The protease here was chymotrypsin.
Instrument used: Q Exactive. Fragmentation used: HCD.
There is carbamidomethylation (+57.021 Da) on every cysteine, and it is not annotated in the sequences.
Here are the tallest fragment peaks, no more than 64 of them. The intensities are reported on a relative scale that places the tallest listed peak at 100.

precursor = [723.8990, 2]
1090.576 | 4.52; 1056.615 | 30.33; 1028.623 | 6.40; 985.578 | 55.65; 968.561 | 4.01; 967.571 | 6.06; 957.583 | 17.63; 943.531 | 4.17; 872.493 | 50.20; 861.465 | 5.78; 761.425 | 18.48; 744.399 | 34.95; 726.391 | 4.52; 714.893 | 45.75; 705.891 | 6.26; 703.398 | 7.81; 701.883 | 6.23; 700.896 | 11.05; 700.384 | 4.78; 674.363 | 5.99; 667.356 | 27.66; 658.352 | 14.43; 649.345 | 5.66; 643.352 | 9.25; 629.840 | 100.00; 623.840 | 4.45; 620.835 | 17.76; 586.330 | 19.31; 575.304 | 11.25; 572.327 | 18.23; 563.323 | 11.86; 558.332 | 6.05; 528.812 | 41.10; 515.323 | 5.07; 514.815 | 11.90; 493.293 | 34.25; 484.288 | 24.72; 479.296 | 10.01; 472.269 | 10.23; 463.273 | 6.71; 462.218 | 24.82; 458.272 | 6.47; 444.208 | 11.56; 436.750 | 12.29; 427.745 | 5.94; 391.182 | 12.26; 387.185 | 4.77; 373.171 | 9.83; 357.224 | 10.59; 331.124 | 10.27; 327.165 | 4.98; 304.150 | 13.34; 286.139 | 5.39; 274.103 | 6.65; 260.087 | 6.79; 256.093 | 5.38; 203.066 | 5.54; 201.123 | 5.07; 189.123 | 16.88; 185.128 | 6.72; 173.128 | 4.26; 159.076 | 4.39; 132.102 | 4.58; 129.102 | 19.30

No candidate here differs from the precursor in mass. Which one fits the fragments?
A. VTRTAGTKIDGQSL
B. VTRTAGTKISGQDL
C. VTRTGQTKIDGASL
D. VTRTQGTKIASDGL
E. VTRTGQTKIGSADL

Option: D; peptide: VTRTQGTKIASDGL.

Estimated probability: 99%
Labelled peaks: 132.102 -> y1 | 159.076 -> GT internal | 173.128 -> a2 | 185.128 -> IA internal | 189.123 -> y2 | 201.123 -> b2 | 203.066 -> SD internal | 256.093 -> ASD-18 internal | 260.087 -> SDG internal | 274.103 -> ASD internal | 286.139 -> y3-18 | 304.150 -> y3 | 331.124 -> ASDG internal | 357.224 -> b3 | 373.171 -> y4-18 | 387.185 -> IASD internal | 391.182 -> y4 | 427.745 -> b8-18^2 | 436.750 -> b8^2 | 444.208 -> y5-18 | 458.272 -> b4 | 462.218 -> y5 | 484.288 -> b9-18^2 | 493.293 -> b9^2 | 528.812 -> b10^2 | 558.332 -> a5 | 563.323 -> b11-18^2 | 572.327 -> b11^2 | 575.304 -> y6 | 586.330 -> b5 | 620.835 -> b12-18^2 | 623.840 -> y12^2 | 629.840 -> b12^2 | 643.352 -> b6 | 649.345 -> b13-18^2 | 658.352 -> b13^2 | 674.363 -> y13^2 | 703.398 -> y7 | 714.893 -> p-18^2 | 726.391 -> b7-18 | 744.399 -> b7 | 861.465 -> y9 | 872.493 -> b8 | 957.583 -> a9 | 967.571 -> b9-18 | 985.578 -> b9 | 1028.623 -> a10 | 1056.615 -> b10 | 1090.576 -> y11